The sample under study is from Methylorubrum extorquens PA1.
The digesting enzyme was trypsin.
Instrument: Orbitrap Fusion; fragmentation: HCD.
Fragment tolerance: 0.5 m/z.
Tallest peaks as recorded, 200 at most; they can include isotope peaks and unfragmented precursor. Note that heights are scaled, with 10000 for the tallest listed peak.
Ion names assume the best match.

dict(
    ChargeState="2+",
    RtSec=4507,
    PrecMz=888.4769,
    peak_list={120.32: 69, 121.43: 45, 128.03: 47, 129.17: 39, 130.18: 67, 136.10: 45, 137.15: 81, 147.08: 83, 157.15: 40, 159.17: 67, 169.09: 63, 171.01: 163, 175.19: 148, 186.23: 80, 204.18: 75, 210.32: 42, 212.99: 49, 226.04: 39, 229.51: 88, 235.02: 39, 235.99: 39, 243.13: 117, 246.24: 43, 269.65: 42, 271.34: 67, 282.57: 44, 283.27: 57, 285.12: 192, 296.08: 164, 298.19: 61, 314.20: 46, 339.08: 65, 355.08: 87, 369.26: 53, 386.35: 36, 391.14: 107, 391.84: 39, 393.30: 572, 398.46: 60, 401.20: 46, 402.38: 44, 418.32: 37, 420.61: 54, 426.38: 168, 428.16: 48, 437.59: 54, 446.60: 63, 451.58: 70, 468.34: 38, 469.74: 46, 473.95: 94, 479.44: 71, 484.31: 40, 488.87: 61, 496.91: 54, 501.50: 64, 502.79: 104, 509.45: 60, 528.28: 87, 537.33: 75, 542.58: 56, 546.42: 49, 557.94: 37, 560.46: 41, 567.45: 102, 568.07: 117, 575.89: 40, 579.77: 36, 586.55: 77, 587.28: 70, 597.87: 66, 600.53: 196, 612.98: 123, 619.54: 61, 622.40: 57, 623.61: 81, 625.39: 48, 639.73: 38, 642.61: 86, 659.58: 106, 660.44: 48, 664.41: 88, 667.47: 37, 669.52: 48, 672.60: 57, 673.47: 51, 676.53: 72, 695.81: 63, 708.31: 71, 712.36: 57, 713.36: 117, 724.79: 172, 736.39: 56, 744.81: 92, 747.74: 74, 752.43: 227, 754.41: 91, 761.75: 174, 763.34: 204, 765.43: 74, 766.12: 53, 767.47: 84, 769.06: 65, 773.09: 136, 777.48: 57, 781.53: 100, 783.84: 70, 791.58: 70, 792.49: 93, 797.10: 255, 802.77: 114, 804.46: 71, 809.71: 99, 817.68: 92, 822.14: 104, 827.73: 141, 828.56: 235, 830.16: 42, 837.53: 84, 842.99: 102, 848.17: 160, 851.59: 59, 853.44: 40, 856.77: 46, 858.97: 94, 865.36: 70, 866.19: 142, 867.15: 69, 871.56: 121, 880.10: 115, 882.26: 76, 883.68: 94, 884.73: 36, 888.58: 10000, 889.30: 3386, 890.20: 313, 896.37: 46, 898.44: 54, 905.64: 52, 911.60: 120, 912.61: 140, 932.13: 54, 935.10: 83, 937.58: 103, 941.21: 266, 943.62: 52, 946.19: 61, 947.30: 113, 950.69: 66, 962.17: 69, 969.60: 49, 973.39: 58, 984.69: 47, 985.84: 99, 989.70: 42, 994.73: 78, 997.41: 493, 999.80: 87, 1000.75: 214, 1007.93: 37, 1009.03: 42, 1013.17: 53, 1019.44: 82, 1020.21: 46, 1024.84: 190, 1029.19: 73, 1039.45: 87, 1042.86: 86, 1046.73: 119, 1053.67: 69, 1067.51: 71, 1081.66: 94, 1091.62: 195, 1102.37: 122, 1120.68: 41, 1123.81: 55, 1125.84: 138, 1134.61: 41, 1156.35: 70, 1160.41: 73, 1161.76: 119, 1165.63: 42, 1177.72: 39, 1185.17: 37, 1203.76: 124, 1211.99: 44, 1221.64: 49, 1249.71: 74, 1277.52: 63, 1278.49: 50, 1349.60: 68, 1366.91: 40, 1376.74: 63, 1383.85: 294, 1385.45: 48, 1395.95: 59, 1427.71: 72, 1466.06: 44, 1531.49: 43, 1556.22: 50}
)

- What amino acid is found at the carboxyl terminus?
  Residue: arginine (R).

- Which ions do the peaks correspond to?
  157.15 is y1-H2O, 169.09 is b2-NH3, 175.19 is y1, 186.23 is b2, 246.24 is y2, 285.12 is b3, 393.30 is y3, 479.44 is b5-H2O, 752.43 is y6, 911.60 is b8, 1024.84 is b9, 1366.91 is b12-NH3, 1383.85 is b12

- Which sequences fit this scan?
  GQVVLREELPFDFAR
ID confidence: very strong
Other contenders: none in contention

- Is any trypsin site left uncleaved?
  The count is 1, after R6.

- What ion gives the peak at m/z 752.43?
  Peak m/z 752.43 -> y6: the last 6 residues (PFDFAR), charge 1+.